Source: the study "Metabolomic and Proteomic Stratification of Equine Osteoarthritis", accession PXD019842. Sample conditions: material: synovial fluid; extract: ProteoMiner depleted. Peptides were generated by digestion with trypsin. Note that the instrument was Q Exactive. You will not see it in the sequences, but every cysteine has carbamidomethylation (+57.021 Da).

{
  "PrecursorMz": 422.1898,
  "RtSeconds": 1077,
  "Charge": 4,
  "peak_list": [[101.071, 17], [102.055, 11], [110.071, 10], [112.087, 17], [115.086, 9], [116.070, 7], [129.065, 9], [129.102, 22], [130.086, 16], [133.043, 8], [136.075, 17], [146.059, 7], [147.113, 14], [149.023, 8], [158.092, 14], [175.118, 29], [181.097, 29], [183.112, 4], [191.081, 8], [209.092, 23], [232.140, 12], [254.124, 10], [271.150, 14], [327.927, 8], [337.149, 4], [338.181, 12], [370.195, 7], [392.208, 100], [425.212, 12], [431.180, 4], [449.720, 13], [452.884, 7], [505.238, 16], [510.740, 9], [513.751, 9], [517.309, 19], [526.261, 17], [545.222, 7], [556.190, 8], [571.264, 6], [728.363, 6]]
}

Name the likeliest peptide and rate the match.
NRCNDQDTRTSYR (firm)

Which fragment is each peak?
101.071 imm(Q)
112.087 imm(R-NH3)
133.043 imm(C(cam))
136.075 imm(Y)
158.092 y1-NH3
175.118 y1
254.124 b2-NH3
271.150 b2
338.181 y2
392.208 y6++
425.212 y3
431.180 b3
449.720 y7++
505.238 y8-NH3++
513.751 y8++
526.261 y4
545.222 b4
571.264 y9++

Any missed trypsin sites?
2; cleavage was missed after R2 and R9.